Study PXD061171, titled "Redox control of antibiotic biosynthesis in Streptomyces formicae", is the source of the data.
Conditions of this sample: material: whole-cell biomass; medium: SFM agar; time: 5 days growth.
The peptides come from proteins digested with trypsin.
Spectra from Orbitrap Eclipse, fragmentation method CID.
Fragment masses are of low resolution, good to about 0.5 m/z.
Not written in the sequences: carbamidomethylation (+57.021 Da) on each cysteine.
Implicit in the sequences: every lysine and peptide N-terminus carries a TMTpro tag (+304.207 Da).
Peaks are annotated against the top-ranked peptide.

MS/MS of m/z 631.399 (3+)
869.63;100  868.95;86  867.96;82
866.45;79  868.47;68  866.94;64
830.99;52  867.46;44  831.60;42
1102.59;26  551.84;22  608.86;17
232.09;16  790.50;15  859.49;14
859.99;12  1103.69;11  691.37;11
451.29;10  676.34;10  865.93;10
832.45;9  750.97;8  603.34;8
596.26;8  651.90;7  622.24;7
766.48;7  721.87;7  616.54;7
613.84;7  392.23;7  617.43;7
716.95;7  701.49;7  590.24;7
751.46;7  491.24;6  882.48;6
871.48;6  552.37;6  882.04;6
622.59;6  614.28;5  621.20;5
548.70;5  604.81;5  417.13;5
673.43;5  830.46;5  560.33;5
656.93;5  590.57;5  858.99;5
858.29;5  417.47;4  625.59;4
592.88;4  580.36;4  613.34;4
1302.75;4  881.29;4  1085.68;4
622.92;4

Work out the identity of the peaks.
232.09 y2 | 392.23 b1 | 491.24 b2 | 551.84 y7^2+ | 590.24 b3 | 625.59 precursor-H2O^3+ | 651.90 y9^2+ | 673.43 b4-H2O | 691.37 b4 | 701.49 y10^2+ | 716.95 b8^2+ | 750.97 y11^2+ | 766.48 b9^2+ | 790.50 b5 | 830.99 b10^2+ | 859.49 b11^2+ | 1102.59 y7 | 1103.69 y7 M+1 | 1302.75 y9

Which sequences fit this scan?
SVVTVPLKVEGR
Conf.: firm, 99%
Could also be: none close

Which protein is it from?
SpoIIE family protein phosphatase (J4032_08900, A0ABY3WGE1), residues 397 to 408 (shared; other genes: 1).

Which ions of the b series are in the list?
b1, b2, b3, b4, b5, b8, b9, b10 and b11.